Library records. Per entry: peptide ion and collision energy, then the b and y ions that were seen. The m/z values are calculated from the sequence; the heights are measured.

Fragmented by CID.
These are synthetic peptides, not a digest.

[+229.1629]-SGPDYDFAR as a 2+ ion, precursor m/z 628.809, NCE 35
BEGIN PEAKS
246.156,1 = y2
317.202,5 = b1
374.224,5 = b2
393.224,88 = y3
508.251,2 = y4
586.303,93 = b4
671.315,78 = y5
749.367,4 = b5
864.394,100 = b6
883.394,4 = y7
940.416,9 = y8
1011.462,7 = b7
1082.499,13 = b8
END PEAKS

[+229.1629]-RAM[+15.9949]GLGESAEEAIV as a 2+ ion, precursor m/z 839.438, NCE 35
BEGIN PEAKS
457.308,10 = b2
480.760,2 = b7 2+
560.293,2 = y5
604.344,1 = b3
624.316,11 = b10 2+
688.838,38 = b11 2+
724.356,100 = b12 2+
774.449,2 = b5
780.898,68 = b13 2+
960.513,3 = b7
1118.583,1 = b9
1247.625,1 = b10
1376.668,1 = b11
1447.705,4 = b12
END PEAKS

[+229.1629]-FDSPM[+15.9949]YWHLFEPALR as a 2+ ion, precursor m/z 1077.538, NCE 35
BEGIN PEAKS
377.239,8 = b1
456.293,55 = y4
491.777,4 = y8 2+
492.266,100 = b2
579.298,23 = b3
585.336,8 = y5
655.297,16 = b8 2+
676.350,2 = b4
711.839,3 = b9 2+
732.404,21 = y6
785.374,12 = b10 2+
788.392,3 = y12 2+
823.386,5 = b5
831.909,7 = y13 2+
845.488,22 = y7
849.895,8 = b11 2+
889.422,3 = y14 2+
898.421,2 = b12 2+
933.940,6 = b13 2+
982.547,38 = y8
986.449,7 = b6
990.482,4 = b14 2+
1168.626,20 = y9
1172.528,12 = b7
1309.587,10 = b8
1331.690,12 = y10
1422.671,8 = b9
1478.725,2 = y11
1569.740,6 = b10
1575.778,13 = y12
1662.810,36 = y13
1698.782,21 = b11
1777.837,4 = y14
1979.956,6 = b14
END PEAKS

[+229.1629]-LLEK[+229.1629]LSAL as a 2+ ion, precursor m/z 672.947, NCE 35
BEGIN PEAKS
343.254,21 = b1
456.338,12 = b2
471.823,36 = b4 2+
528.365,47 = b5 2+
571.881,100 = b6 2+
585.381,24 = b3
607.400,67 = b7 2+
760.513,24 = y5
889.556,21 = y6
942.639,2 = b4
1002.640,39 = y7
1055.723,2 = b5
END PEAKS

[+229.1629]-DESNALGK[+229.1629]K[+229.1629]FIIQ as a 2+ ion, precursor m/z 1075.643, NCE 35
BEGIN PEAKS
345.197,5 = b1
474.240,7 = b2
561.272,1 = b3
637.361,2 = b8 2+
646.429,2 = y7 2+
675.315,7 = b4
702.971,4 = y8 2+
738.489,4 = y9 2+
746.352,8 = b5
795.511,2 = y10 2+
815.990,30 = b9 2+
839.027,9 = y11 2+
859.436,12 = b6
877.571,7 = y5
889.524,58 = b10 2+
903.548,32 = y12 2+
916.457,4 = b7
946.066,98 = b11 2+
1002.608,100 = b12 2+
1234.829,1 = y6
1273.715,5 = b8
1291.850,11 = y7
1404.934,4 = y8
1475.971,2 = y9
1630.973,1 = b9
1677.046,3 = y11
1806.089,3 = y12
END PEAKS

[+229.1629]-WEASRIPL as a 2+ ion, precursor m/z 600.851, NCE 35
BEGIN PEAKS
229.155,27 = y2
342.239,3 = y3
416.250,33 = b1
430.235,100 = b5 2+
486.777,19 = b6 2+
498.340,2 = y4
535.303,25 = b7 2+
545.292,95 = b2
585.372,8 = y5
616.329,15 = b3
656.409,35 = y6
703.361,11 = b4
785.452,27 = y7
859.462,9 = b5
972.546,17 = b6
END PEAKS

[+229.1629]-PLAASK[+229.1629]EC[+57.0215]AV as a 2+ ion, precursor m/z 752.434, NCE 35
BEGIN PEAKS
349.154,1 = y3
440.307,31 = b2
478.197,2 = y4
497.265,3 = y7 2+
511.344,33 = b3
513.839,17 = b6 2+
532.784,1 = y8 2+
578.361,44 = b7 2+
582.381,21 = b4
589.326,4 = y9 2+
658.376,70 = b8 2+
669.413,11 = b5
693.894,100 = b9 2+
835.455,11 = y5
922.487,28 = y6
993.524,44 = y7
1026.671,5 = b6
1064.561,30 = y8
1155.714,3 = b7
1177.645,8 = y9
END PEAKS

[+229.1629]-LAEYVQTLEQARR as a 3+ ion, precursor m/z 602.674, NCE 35
BEGIN PEAKS
175.119,7 = y1
265.662,16 = y4 2+
330.183,3 = y5 2+
331.220,1 = y2
343.254,24 = b1
386.725,9 = y6 2+
402.257,3 = y3
414.291,19 = b2
437.249,3 = y7 2+
501.278,10 = y8 2+
530.316,10 = y4
543.334,36 = b3
550.812,4 = y9 2+
632.344,32 = y10 2+
659.358,7 = y5
696.865,5 = y11 2+
706.397,59 = b4
732.384,35 = y12 2+
772.442,3 = y6
805.466,38 = b5
816.451,100 = b12 2+
873.490,3 = y7
933.524,11 = b6
1001.549,2 = y8
1034.572,5 = b7
1147.656,1 = b8
1276.699,7 = b9
END PEAKS

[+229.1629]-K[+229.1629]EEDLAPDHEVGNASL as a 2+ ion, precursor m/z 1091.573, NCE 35
BEGIN PEAKS
461.235,1 = y5
560.304,5 = y6
587.428,8 = b1
678.874,24 = b8 2+
689.346,2 = y7
716.471,9 = b2
733.842,8 = y14 2+
747.404,22 = b9 2+
798.363,10 = y15 2+
811.925,46 = b10 2+
826.405,35 = y8
845.513,12 = b3
861.459,58 = b11 2+
889.970,13 = b12 2+
941.432,2 = y9
946.991,53 = b13 2+
960.540,100 = b4
982.510,64 = b14 2+
1026.026,17 = b15 2+
1038.485,40 = y10
1073.624,38 = b5
1109.522,6 = y11
1144.661,96 = b6
1222.606,25 = y12
1241.714,2 = b7
1337.633,5 = y13
1356.741,75 = b8
1466.676,3 = y14
1493.800,10 = b9
1595.718,2 = y15
1622.843,5 = b10
1721.911,1 = b11
END PEAKS

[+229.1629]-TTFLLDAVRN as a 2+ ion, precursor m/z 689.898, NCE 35
BEGIN PEAKS
287.651,4 = y5 2+
289.162,2 = y2
331.218,7 = b1
344.193,4 = y6 2+
388.230,5 = y3
432.266,7 = b2
459.267,73 = y4
474.269,2 = y8 2+
524.793,4 = y9 2+
574.294,9 = y5
579.334,19 = b3
623.871,36 = b9 2+
692.418,9 = b4
800.462,8 = y7
805.502,13 = b5
920.529,100 = b6
947.531,10 = y8
991.566,10 = b7
1048.579,12 = y9
1090.635,12 = b8
END PEAKS

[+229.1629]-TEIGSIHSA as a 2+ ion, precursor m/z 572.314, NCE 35
BEGIN PEAKS
314.146,11 = y3
407.209,2 = y8 2+
427.230,2 = y4
460.260,7 = b2
484.274,100 = b7 2+
514.262,8 = y5
527.790,81 = b8 2+
630.366,2 = b4
684.367,2 = y7
717.398,13 = b5
813.410,7 = y8
830.482,60 = b6
967.541,2 = b7
END PEAKS

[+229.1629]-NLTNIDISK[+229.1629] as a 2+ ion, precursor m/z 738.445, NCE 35
BEGIN PEAKS
344.213,28 = b1
376.276,17 = y1
457.297,22 = b2
463.308,28 = y2
558.345,20 = b3
576.392,100 = y3
672.388,30 = b4
691.419,37 = y4
785.472,22 = b5
804.503,15 = y5
900.499,98 = b6
918.546,22 = y6
1013.583,15 = b7
1019.593,31 = y7
1100.615,8 = b8
1132.677,14 = y8
END PEAKS

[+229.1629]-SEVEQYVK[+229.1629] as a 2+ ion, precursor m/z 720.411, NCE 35
BEGIN PEAKS
317.202,16 = b1
376.276,97 = y1
446.245,97 = b2
448.258,1 = y5 2+
475.344,61 = y2
497.792,1 = y6 2+
545.313,47 = b3
562.313,4 = y7 2+
638.407,74 = y3
674.356,100 = b4
766.466,73 = y4
802.414,71 = b5
895.509,67 = y5
965.478,75 = b6
994.577,75 = y6
1064.546,77 = b7
1123.620,23 = y7
END PEAKS